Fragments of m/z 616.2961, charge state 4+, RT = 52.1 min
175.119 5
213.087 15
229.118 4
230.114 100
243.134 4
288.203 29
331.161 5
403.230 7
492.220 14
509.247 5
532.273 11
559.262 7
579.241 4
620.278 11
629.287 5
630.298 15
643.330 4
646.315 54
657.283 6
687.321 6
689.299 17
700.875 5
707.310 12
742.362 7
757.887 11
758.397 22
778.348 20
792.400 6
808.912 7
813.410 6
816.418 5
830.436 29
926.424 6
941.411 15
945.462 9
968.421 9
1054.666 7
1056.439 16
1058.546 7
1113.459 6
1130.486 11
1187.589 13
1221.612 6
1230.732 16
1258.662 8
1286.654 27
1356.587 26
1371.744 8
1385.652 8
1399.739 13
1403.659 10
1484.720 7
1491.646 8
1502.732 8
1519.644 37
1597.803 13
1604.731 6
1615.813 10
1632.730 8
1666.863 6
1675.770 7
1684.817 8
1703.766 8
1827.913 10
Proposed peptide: RGYDQSAYDGKDYIALNEDLR - near certain
PTMs: none; Error: +1.7 ppm; Cleavages seen: 17 of 20; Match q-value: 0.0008; Protein: HLA class I histocompatibility antigen, C alpha chain (HLA-C, P10321); Protein's organism: Homo sapiens
Fragment annotation: 175.119 -> y1 | 288.203 -> y2 | 403.230 -> y3 | 532.273 -> y4 | 646.315 -> y5 | 830.436 -> y7 | 1221.612 -> y10 | 1684.817 -> y14 | 492.220 -> b4 | 620.278 -> b5 | 707.310 -> b6 | 778.348 -> b7 | 941.411 -> b8 | 1056.439 -> b9 | 1113.459 -> b10 | 1356.587 -> b12 | 1519.644 -> b13 | 1632.730 -> b14 | 1703.766 -> b15 | 687.321 -> b18 3+ | 629.287 -> y5-NH3 | 813.410 -> y7-NH3 | 689.299 -> b6-H2O | 1491.646 -> a13 | 1604.731 -> a14 | 1675.770 -> a15 | 229.118 -> DL internal

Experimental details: Species listed for the study: Homo sapiens and Human immunodeficiency virus 1. Protease treatment was omitted before the peptides were measured. Analysis was carried out on Q Exactive HF.